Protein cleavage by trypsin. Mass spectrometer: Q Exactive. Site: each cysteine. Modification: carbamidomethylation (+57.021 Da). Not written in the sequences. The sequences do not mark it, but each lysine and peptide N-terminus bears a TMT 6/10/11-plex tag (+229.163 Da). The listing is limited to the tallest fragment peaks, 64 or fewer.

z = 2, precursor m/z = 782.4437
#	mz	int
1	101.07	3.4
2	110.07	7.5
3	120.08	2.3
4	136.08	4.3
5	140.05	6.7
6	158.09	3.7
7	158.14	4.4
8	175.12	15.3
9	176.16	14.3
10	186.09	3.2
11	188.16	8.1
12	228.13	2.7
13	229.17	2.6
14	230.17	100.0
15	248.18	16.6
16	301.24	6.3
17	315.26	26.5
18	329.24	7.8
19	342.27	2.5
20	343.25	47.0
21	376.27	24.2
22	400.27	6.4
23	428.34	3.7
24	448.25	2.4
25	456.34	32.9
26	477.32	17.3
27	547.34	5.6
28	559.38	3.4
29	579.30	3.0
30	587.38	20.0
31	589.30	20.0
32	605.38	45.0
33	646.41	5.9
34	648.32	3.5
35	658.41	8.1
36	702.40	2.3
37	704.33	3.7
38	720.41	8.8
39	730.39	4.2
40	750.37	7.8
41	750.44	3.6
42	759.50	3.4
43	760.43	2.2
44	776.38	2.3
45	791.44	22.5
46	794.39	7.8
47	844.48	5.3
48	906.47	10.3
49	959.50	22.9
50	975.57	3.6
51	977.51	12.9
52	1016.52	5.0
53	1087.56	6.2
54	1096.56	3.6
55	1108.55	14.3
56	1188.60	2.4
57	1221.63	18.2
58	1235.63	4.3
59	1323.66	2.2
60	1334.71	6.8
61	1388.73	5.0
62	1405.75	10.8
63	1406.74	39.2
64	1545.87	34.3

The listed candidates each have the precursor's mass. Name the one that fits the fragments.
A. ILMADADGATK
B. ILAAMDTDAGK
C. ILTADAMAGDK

The answer is A, ILMADADGATK.

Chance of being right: 99%
Labelled peaks: 230.17 [whole tag]; 315.26 [a1]; 343.25 [b1]; 376.27 [y1]; 428.34 [a2]; 456.34 [b2]; 477.32 [y2]; 559.38 [a3]; 587.38 [b3]; 605.38 [y4]; 658.41 [b4]; 702.40 [y5-H2O]; 720.41 [y5]; 791.44 [y6]; 844.48 [b6]; 906.47 [y7]; 959.50 [b7]; 977.51 [y8]; 1016.52 [b8]; 1087.56 [b9]; 1108.55 [y9]; 1188.60 [b10]; 1221.63 [y10]